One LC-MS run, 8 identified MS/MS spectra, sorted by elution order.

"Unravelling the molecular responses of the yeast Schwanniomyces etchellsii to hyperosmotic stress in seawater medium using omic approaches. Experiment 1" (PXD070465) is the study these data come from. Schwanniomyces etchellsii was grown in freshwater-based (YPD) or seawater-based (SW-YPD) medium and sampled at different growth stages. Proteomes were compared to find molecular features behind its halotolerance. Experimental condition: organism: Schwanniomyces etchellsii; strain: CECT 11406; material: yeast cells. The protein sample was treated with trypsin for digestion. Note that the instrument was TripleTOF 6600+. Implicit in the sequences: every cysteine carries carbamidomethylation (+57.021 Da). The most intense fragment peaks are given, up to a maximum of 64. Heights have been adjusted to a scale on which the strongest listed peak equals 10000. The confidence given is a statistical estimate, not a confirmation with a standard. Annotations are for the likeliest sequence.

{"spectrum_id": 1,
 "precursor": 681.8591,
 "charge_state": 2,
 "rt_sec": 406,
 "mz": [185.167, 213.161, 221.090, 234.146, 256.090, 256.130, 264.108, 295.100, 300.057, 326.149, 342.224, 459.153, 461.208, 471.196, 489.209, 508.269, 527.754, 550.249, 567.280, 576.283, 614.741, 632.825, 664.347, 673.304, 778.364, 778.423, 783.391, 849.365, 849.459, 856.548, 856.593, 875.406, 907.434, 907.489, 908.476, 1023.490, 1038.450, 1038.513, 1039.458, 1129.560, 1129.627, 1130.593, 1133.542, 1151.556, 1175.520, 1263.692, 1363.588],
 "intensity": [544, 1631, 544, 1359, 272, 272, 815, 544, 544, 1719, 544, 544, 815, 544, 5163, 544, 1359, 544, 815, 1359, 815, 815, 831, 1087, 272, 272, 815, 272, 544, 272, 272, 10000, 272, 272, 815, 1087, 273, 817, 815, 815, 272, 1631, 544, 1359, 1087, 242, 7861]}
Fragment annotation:
234.15  y2 +SK
664.35  y6
907.49  y8 +DK
213.16  b2 +VL
1129.56  b10
1133.54  y10-NH3
567.28  y10-NH3^2
783.39  b7-NH3
185.17  a2
Matches:
1. VLQDDKTITDSK - very likely
Formula: C57H99N15O23
Order not shown by the fragments: V1-L2, Q3-D4, D5-K6, T7-D10, S11-K12

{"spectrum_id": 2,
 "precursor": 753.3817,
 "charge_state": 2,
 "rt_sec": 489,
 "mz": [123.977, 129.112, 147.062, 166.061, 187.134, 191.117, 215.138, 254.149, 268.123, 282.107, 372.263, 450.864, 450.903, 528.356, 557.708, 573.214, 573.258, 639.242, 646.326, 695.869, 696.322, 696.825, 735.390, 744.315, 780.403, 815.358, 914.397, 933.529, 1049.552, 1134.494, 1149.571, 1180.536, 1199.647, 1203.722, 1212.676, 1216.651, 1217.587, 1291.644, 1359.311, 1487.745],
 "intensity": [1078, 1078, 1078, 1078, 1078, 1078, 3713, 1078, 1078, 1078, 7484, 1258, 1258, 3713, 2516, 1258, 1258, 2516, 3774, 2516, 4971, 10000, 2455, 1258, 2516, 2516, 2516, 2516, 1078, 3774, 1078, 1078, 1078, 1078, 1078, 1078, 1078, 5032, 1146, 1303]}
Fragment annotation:
372.26  y3 +PKK
528.36  y5 +GV
933.53  y8 +NQY
1291.64  y12
646.33  y12^2
215.14  b2 +LT
573.26  b6
815.36  b8 +NQ
1217.59  y11-NH3
254.15  b3-H2O
Matches:
1. LTGGEDNQYGVPKK - very likely
Formula: C65H104N18O23
Order not shown by the fragments: L1-T2, G3-D6, N7-Q8, G10-V11, P12-K14

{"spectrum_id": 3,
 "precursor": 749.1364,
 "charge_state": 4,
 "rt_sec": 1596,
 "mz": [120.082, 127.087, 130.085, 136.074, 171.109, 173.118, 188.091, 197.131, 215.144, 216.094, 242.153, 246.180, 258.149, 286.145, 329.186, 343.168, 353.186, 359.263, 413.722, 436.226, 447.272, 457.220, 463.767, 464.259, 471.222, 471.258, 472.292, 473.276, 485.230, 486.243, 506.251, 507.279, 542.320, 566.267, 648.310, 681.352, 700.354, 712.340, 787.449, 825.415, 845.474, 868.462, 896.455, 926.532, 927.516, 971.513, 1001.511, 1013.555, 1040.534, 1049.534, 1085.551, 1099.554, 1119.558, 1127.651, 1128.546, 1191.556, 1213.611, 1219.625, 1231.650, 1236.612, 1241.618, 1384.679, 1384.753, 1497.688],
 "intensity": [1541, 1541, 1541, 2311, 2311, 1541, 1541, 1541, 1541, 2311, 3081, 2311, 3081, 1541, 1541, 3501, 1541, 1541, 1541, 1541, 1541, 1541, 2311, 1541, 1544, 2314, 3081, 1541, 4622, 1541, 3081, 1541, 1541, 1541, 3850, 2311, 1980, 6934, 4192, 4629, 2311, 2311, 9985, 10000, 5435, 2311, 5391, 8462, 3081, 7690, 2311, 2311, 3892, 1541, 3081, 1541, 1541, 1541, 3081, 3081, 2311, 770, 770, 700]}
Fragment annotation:
472.29  y4
1128.55  y10
1241.62  y11 +L
1049.53  y20^2
436.23  b4
712.34  b6 +EF
825.42  b7 +L
896.46  b8 +A
353.19  y6-H2O^2
1040.53  y20-H2O^2
868.46  a8
120.08  F immonium
136.07  Y immonium
Matches:
1. VHQAEFLAPTGTNISSVLQGGYNHPLSR - very likely
Formula: C132H205N39O41
Order not shown by the fragments: V1-A4, E5-F6, P9-V17, Q19-H24, P25-R28

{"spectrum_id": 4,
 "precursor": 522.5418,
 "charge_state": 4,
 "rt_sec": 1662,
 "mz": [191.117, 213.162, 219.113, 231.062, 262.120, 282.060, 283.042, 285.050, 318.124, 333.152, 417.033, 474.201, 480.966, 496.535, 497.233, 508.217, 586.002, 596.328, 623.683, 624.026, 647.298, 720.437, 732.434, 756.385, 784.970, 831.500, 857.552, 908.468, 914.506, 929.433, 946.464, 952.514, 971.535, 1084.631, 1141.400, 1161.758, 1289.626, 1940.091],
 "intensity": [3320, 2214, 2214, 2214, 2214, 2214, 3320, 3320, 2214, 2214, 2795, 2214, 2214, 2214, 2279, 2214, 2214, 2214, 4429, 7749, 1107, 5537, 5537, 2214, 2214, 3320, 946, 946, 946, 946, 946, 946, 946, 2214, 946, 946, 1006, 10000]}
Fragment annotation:
720.44  y13^2
784.97  y14^2 +E
623.68  y16^3 +NW
1940.09  y17 +A
219.11  b2 +FA
333.15  b3 +N
946.46  b8
596.33  b15^3
929.43  b8-NH3
191.12  a2
Matches:
1. FANWELKGVPLRVEFGPK - very likely
Formula: C100H151N25O24
Order not shown by the fragments: L6-G8, V9-F15, G16-K18

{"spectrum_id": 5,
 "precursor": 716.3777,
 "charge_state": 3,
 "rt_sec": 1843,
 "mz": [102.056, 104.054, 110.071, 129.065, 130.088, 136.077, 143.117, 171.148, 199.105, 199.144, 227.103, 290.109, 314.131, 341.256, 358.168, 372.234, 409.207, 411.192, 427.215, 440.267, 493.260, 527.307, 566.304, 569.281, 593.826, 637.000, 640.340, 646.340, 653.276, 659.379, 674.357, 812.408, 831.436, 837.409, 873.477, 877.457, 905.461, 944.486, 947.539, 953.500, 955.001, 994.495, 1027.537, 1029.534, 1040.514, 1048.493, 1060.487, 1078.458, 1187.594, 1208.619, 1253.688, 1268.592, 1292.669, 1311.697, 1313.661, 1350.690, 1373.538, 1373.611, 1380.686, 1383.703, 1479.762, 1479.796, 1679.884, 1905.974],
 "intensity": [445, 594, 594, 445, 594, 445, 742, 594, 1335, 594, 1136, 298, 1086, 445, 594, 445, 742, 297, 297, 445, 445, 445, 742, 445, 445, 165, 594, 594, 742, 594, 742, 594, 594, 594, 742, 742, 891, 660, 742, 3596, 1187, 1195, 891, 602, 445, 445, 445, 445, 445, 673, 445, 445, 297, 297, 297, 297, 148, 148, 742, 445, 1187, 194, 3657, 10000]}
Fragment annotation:
653.28  y6
994.50  y9 +NKV
1208.62  y11 +TI
1380.69  y13 +AT
1479.76  y14 +V
1679.88  y16 +SI
1905.97  y18 +PE
953.50  y18^2
129.07  b2 +AG
130.09  y1-NH3
646.34  y12-H2O^2
831.44  y16-H2O^2
944.49  y18-H2O^2
1029.53  y20-H2O^2
227.10  PE internal
102.06  E immonium
104.05  M immonium
Matches:
1. AGLPESIVATTINKVCASGMK - very likely
Formula: C91H159N25O30S2
Order not shown by the fragments: A1-G2, P4-E5, S6-I7, A9-T10, T11-I12, N13-V15, C16-K21

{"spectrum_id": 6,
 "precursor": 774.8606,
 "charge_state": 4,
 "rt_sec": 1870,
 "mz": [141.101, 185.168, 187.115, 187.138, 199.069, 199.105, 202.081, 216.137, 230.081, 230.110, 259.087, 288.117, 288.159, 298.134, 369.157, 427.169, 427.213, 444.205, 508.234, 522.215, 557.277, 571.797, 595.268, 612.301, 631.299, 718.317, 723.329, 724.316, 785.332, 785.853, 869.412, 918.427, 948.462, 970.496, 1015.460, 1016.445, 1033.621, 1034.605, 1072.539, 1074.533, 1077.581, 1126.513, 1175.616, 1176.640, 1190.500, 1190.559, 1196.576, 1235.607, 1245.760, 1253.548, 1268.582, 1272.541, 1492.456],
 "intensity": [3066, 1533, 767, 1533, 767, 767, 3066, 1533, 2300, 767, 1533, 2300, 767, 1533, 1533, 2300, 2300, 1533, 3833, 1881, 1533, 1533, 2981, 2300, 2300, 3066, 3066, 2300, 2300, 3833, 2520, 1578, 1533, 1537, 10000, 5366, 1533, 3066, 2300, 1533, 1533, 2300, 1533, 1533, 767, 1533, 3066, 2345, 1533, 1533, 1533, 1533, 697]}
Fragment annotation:
631.30  y5
718.32  y6 +S
1015.46  y9 +PAE
508.23  y9^2
1272.54  y11 +EQ
230.08  b2 +DN
444.21  b4 +LT
1072.54  b9
202.08  a2
288.12  SEA internal
Matches:
1. DNLTLWTDLSEAPAPAEEQPAESKPEEE - very likely
Formula: C133H202N32O53
Order not shown by the fragments: D1-N2, L3-T4, L5-L9, S10-E17, E18-Q19, P20-E22, K24-E28

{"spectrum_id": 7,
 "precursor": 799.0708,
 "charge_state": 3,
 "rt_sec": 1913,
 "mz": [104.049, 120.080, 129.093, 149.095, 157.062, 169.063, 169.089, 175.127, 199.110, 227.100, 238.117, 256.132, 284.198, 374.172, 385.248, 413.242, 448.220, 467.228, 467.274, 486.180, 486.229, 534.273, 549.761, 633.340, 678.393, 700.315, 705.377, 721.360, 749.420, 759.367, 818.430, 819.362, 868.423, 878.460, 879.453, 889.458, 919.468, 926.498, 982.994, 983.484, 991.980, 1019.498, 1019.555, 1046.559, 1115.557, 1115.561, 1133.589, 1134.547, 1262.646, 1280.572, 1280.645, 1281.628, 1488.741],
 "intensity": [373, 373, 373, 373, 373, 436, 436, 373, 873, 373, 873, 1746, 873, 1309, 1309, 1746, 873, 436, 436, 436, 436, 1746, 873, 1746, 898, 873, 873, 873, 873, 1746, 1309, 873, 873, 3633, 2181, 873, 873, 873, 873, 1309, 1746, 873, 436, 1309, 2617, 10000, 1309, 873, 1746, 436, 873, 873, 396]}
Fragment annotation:
534.27  y4
633.34  y5 +V
818.43  y7 +NA
889.46  y8 +A
1115.56  y10 +PE
759.37  y14^2
991.98  y19^2
284.20  b3 +LGI
413.24  b4 +E
678.39  b7 +PPA
749.42  b8 +A
878.46  b9 +E
1046.56  b11 +PA
1133.59  b12 +S
1280.65  b13 +F
549.76  y10-NH3^2
982.99  y19-H2O^2
983.48  y19-NH3^2
1115.56  b12-H2O
1262.65  b13-H2O
1488.74  b15-H2O
385.25  a4
256.13  PAS internal
374.17  FPE internal
120.08  F immonium
Matches:
1. LGIEPPAAEPASFPEANAVDLMR - near certain
Formula: C106H167N27O34S
Order not shown by the fragments: L1-I3, P5-A7, P10-A11, P14-E15, N17-A18, D20-R23

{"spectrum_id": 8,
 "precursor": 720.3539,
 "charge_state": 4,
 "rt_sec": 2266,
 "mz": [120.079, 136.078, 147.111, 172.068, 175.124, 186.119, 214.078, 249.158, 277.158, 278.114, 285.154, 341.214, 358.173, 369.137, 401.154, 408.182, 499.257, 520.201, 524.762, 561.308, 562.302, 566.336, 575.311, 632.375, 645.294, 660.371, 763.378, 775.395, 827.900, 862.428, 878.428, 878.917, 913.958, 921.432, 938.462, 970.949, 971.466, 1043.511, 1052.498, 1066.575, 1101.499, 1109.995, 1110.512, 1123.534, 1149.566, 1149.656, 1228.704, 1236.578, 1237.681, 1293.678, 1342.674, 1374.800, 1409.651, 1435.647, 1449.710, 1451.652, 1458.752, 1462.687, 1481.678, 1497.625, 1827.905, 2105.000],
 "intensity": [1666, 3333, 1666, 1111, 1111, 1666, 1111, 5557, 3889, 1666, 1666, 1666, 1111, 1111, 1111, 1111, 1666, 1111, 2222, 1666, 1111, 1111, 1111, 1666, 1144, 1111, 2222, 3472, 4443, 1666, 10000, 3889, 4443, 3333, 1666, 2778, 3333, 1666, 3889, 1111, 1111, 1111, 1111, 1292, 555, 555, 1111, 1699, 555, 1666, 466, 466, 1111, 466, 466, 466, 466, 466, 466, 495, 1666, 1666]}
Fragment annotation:
147.11  y1 +K
575.31  y6
763.38  y13^2
827.90  y14^2 +E
878.43  y15^2 +T
913.96  y16^2 +A
970.95  y17^2 +N
1110.00  y19^2 +DY
277.16  b2 +IY
561.31  b5 +IGN
660.37  b6 +V
775.40  b7 +D
938.46  b8 +Y
1052.50  b9 +N
1123.53  b10 +A
1043.51  y18-H2O^2
1101.50  y19-NH3^2
921.43  b8-NH3
1236.58  b21-NH3^2
249.16  a2
632.38  a6
278.11  YN internal
285.15  IGN internal
358.17  NSGV internal
120.08  F immonium
136.08  Y immonium
Matches:
1. IYIGNVDYNATEEELREFFANSGVK - very likely
Formula: C129H192N32O43
Order not shown by the fragments: I1-Y2, I3-N5, E13-F19, A20-V24